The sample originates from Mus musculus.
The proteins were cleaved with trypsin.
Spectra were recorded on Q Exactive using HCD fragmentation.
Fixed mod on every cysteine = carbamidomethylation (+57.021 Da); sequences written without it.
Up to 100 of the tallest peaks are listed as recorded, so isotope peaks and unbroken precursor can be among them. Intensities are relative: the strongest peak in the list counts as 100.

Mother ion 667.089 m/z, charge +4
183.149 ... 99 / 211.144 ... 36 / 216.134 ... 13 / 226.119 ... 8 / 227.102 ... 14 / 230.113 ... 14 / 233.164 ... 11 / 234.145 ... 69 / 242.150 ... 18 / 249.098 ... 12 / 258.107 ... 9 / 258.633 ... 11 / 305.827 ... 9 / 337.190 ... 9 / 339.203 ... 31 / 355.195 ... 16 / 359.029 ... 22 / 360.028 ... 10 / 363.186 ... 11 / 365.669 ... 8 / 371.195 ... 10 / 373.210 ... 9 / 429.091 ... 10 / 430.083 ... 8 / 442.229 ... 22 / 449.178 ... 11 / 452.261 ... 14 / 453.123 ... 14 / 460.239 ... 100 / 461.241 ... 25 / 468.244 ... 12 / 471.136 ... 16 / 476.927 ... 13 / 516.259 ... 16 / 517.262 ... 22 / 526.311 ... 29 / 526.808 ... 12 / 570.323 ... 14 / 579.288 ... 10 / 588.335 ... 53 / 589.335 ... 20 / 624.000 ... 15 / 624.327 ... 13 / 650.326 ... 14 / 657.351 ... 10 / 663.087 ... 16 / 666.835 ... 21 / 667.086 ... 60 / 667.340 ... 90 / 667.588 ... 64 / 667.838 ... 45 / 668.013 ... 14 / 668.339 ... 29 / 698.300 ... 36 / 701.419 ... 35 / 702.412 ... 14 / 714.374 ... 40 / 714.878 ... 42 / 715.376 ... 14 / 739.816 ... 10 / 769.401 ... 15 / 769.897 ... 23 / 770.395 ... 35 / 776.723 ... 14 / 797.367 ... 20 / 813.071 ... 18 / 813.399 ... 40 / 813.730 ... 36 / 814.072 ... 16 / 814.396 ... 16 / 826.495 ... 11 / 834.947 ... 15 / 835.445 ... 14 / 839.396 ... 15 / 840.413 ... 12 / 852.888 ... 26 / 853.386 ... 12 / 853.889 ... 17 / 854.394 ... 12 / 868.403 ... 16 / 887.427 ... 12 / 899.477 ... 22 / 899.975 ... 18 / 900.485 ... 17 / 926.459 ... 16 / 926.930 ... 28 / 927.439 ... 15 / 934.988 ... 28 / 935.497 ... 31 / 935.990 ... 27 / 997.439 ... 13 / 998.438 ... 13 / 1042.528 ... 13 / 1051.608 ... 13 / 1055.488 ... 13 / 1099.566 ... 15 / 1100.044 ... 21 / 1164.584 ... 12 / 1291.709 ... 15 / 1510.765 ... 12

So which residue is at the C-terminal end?
The residue is lysine (K).

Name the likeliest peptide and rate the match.
PLQEDDVAEIQHAEEFLIKPESK
Match confidence: 0.99

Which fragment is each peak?
183.149 (a2), 211.144 (b2), 216.134 (y2-H2O), 227.102 (internal PE), 230.113 (internal QE-CO), 234.145 (y2), 242.150 (internal LQ), 258.107 (internal QE), 339.203 (b3), 355.195 (internal KPE), 363.186 (y3), 371.195 (internal LQE), 442.229 (y4-H2O), 460.239 (y4), 461.241 (y4 13C), 468.244 (b4), 570.323 (y5-H2O), 588.335 (y5), 589.335 (y5 13C), 667.086 (precursor 4+), 667.340 (precursor 4+ 13C), 667.588 (precursor 4+ 13C2), 667.838 (precursor 4+ 13C3), 698.300 (b6), 701.419 (y6), 714.374 (y12 2+), 714.878 (y12 2+ 13C), 715.376 (y12 2+ 13C2), 769.401 (y13-H2O 2+), 769.897 (y13-NH3 2+), 770.395 (y13-NH3 2+ 13C), 797.367 (b7), 834.947 (y14 2+), 835.445 (y14 2+ 13C), 840.413 (b22 3+), 852.888 (b15 2+), 853.386 (b15 2+ 13C), 853.889 (b15 2+ 13C2), 854.394 (b15 2+ 13C3), 868.403 (b8), 899.477 (y15 2+), 899.975 (y15 2+ 13C), 934.988 (y16 2+), 935.497 (y16 2+ 13C), 997.439 (b9), 998.438 (b9 13C)

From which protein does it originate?
H/ACA ribonucleoprotein complex subunit DKC1 (Dkc1, Q9ESX5), residues 21 to 43.

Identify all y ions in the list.
y2, y3, y4, y5, y6, y12, y14, y15 and y16.

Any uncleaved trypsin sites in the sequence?
No site was missed.